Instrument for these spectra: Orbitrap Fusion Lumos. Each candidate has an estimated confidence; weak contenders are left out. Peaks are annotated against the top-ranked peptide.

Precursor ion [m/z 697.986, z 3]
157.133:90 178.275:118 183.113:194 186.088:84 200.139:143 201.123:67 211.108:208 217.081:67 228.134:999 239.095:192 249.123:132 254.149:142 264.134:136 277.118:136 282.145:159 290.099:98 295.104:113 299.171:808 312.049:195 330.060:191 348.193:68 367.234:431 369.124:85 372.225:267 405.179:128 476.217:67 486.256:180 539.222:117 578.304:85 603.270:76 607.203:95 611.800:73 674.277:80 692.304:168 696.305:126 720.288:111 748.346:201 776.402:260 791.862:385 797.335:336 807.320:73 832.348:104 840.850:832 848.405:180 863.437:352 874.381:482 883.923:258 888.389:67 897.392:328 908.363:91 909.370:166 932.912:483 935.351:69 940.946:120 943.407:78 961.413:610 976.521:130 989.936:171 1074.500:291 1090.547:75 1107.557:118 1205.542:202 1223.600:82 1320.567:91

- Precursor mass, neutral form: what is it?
  Neutral mass: 2090.936 Da; formula: (m/z − 1.00728) × 3.

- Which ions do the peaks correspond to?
  internal LS-18 183.113, internal NA 186.088, a(2) 200.139, internal LS 201.123, b(2)-17 211.108, b(2) 228.134, b(3)-17 282.145, internal SSD 290.099, b(3) 299.171, y(3) 372.225, y(4) 539.222, y(5)-98 578.304, y(10)^2 603.270, y(11)-98^2 611.800, parent-17^3 692.304, y(12)^2 696.305, y(14)-98^2 748.346, y(7)-98 776.402, y(15)-98^2 791.862, y(14)^2 797.335, y(15)^2 840.850, y(16)-98^2 848.405, y(8)-98 863.437, y(7) 874.381, y(17)-98^2 883.923, y(16)-18^2 888.389, y(16)^2 897.392, y(17)^2 932.912, y(18)-98^2 940.946, y(8)-18 943.407, y(8) 961.413, y(9)-98 976.521, y(18)^2 989.936, y(9) 1074.500, y(10)-98 1107.557, y(10) 1205.542, y(11) 1320.567

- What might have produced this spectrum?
  LNALSSDADMLSPTHS[Phospho]PQK
Probability: 0.99

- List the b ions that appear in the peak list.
  b2 and b3.